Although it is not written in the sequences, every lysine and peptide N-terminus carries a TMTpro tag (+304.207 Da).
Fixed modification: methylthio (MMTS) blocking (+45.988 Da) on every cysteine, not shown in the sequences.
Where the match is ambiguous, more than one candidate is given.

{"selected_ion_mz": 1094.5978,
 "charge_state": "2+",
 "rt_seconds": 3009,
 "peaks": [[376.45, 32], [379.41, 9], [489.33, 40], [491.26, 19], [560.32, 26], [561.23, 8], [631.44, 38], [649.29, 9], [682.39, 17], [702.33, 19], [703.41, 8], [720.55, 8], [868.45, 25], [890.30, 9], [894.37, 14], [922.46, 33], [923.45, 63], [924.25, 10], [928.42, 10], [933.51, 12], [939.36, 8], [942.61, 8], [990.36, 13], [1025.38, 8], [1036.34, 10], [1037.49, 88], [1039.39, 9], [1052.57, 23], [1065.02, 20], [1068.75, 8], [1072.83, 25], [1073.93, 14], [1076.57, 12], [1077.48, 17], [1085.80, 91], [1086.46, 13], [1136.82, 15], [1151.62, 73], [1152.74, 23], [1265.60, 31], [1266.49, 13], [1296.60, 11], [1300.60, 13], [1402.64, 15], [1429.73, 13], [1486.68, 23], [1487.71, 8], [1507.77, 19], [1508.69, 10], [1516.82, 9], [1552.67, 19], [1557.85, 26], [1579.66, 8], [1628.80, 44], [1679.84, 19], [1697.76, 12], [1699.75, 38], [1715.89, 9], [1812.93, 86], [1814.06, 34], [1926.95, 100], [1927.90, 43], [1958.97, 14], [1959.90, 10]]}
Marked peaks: y4 = 491.26 | y5 +K = 923.45 | y6 +E = 1052.57 | y7 +V = 1151.62 | y9 +YD = 1429.73 | y10 +G = 1486.68 | y11 +A = 1557.85 | y12 +A = 1628.80 | y13 +A = 1699.75 | y14 +L = 1812.93 | b2 +AL = 489.33 | b3 +A = 560.32 | b4 +A = 631.44 | b5 +A = 702.33 | b7 +GY = 922.46 | b8 +D = 1037.49 | b10 +VE = 1265.60 | b13 +KNN[Deamidated] = 1926.95 | b11-H2O = 1679.84 | p-H2O++ = 1085.80 | b3 M+1 = 561.23 | b5 M+1 = 703.41 | y7 M+1 = 1152.74 | b10 M+1 = 1266.49 | y10 M+1 = 1487.71 | y14 M+1 = 1814.06 | b13 M+1 = 1927.90
Hits: {"ALAAAGYDVEKNN[Deamidated]SR": "90%"}
Mods: deamidation on N13
Formula: C82[13C]14H156N22[15N]4O31
Mass error: +1.4 ppm
Bonds covered: 12 of 14
Precursor neutral mass: 2187.181 Da

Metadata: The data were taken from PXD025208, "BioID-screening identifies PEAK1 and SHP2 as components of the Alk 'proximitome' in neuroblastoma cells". Species: Homo sapiens. Conditions of this sample: strain: neuroblastoma cell line expressing inducible ALK-BirA*; material: cells; extract: streptavidin pull-down of biotinylated proteins. Digestion protease: trypsin. Fragmentation by CID; spectra measured on Orbitrap Fusion Lumos. MS2 resolution: low (0.5 m/z tolerance).